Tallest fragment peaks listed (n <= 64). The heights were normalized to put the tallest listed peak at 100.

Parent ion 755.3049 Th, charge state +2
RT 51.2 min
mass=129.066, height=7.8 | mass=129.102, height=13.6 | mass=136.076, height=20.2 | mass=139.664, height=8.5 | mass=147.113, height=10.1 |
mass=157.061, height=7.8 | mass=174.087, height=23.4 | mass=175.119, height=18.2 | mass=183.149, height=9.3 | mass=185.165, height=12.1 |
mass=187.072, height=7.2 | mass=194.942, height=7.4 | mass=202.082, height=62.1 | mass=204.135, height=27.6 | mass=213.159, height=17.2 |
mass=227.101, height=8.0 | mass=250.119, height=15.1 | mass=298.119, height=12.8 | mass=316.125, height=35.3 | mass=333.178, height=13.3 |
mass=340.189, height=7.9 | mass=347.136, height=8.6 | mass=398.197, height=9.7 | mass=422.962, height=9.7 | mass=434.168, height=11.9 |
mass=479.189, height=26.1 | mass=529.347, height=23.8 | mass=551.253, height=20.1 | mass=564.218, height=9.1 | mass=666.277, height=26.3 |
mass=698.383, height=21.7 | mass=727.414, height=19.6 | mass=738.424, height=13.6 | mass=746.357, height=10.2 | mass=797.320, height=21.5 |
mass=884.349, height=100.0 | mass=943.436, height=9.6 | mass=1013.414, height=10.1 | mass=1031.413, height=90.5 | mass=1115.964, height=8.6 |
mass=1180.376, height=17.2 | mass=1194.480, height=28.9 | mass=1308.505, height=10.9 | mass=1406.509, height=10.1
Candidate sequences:
1. NSNYFSMDSMEGK | very strong, 99%
Monoisotopic mass: 1508.5912 Da; Precursor error: +2.7 ppm; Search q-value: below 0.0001; Protein match: Tripartite motif-containing protein 29 (TRIM29, Q14134); Protein positions: 90-102; Taxon: Homo sapiens; Order not shown by the fragments: N1-S2, S9-M10
Peak labels: 147.113 (y1), 204.135 (y2), 333.178 (y3), 551.253 (y5), 666.277 (y6), 797.320 (y7), 884.349 (y8), 1031.413 (y9), 1194.480 (y10), 202.082 (b2), 316.125 (b3), 479.189 (b4), 129.102 (y1-H2O), 434.168 (y8-NH3 2+), 1013.414 (y9-H2O), 298.119 (b3-H2O), 174.087 (a2), 187.072 (int(EG)), 136.076 (imm Y)

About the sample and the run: Species sampled: Homo sapiens. Recorded for this sample: material: skin. Proteins were proteolysed with trypsin. Spectra were acquired by HCD fragmentation; the instrument was Orbitrap Exploris 480.